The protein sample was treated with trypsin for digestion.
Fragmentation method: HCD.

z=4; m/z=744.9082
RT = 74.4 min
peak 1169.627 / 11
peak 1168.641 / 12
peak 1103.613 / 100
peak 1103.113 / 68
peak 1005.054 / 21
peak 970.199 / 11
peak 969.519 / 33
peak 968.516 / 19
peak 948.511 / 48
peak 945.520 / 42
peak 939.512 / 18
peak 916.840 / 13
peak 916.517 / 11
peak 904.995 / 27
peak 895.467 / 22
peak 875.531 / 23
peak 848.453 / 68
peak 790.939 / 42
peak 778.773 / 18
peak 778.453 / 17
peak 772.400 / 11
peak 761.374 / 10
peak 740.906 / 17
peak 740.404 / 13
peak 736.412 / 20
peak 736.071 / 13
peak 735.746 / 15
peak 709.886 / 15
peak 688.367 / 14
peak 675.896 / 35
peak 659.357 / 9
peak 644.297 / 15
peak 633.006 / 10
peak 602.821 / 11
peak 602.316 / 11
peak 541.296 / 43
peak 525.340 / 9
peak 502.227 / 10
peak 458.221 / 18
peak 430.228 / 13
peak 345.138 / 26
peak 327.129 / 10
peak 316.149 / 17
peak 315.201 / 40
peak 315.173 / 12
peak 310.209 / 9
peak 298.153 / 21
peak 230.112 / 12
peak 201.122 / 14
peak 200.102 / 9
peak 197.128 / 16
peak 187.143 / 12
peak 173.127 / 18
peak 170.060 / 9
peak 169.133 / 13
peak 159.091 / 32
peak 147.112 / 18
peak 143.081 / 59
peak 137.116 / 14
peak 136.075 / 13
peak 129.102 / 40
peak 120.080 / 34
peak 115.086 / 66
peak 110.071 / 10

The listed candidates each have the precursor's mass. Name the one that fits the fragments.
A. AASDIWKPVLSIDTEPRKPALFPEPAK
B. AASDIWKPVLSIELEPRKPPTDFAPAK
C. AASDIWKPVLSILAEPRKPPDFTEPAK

(A)

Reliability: confident
Annotated peaks: a2 (115.09), imm(F) (120.08), y1-18 (129.10), b2 (143.08), y1 (147.11), imm(W) (159.09), int. PV-28 (169.13), int. PV (197.13), y2-17 (201.12), b3 (230.11), int. PVL (310.21), y3 (315.20), int. SDI (316.15), b4-18 (327.13), b4 (345.14), a5 (430.23), b5 (458.22), int. SDIW (502.23), y5 (541.30), b6 (644.30), y12^2 (675.90), y6 (688.37), y20^3 (735.75), precursor-18^4 (740.40), b7 (772.40), y14^2 (790.94), y15^2 (848.45), y16^2 (905.00), y24^3 (916.52), y17-18^2 (939.51), y25^3 (945.52), y17^2 (948.51), b9 (968.52), y18^2 (1005.05), y20^2 (1103.11), y20^2 iso1 (1103.61), b11 (1168.64)